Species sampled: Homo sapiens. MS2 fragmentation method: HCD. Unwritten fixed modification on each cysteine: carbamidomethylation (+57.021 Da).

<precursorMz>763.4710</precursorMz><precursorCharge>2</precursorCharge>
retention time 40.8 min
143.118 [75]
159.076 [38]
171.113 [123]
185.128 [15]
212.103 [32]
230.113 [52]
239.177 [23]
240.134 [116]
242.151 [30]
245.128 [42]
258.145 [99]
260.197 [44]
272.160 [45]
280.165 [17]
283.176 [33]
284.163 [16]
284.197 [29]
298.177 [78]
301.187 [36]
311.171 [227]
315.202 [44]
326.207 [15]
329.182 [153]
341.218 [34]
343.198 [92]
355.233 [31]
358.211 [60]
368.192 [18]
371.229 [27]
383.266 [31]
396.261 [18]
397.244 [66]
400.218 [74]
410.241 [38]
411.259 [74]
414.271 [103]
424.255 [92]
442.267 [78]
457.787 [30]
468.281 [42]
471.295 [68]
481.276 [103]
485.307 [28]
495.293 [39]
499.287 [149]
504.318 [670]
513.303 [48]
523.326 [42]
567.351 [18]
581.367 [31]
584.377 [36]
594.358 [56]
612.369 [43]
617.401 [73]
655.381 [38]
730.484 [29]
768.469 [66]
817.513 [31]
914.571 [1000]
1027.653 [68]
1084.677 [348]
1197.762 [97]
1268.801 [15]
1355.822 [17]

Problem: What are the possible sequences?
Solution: VASALGIPSLLPFLK (prob. 99%)

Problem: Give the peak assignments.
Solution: y2 +LK 260.197 | y4 +PF 504.318 | y5 +L 617.401 | y6 +L 730.484 | y7 +S 817.513 | y8 +P 914.571 | y8(2+) 457.787 | y9 +I 1027.653 | y10 +G 1084.677 | y11 +L 1197.762 | y12 +A 1268.801 | y13 +S 1355.822 | b2 +VA 171.113 | b3 +S 258.145 | b4 +A 329.182 | b5 +L 442.267 | b6 +G 499.287 | b7 +I 612.369 | b3-H2O 240.134 | b4-H2O 311.171 | b5-H2O 424.255 | b6-H2O 481.276 | b7-H2O 594.358 | a2 143.118 | a4 301.187 | a5 414.271 | a6 471.295 | a7 584.377 | int. AS 159.076 | int. AL 185.128 | int. ASA-H2O 212.103 | int. ASA 230.113 | int. ALG 242.151 | int. PF 245.128 | int. SAL 272.160 | int. IPS-H2O 280.165 | int. LGI 284.197 | int. IPS 298.177 | int. ASAL 343.198 | int. ALGI 355.233 | int. LPF 358.211 | int. IPSL 411.259 | int. PSLLPF 655.381

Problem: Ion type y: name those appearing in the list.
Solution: y2, y4, y5, y6, y7, y8, y9, y10, y11, y12 and y13.

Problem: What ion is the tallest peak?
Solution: The signal at m/z 914.571 corresponds to y8, namely the last 8 residues (PSLLPFLK), charge 1+.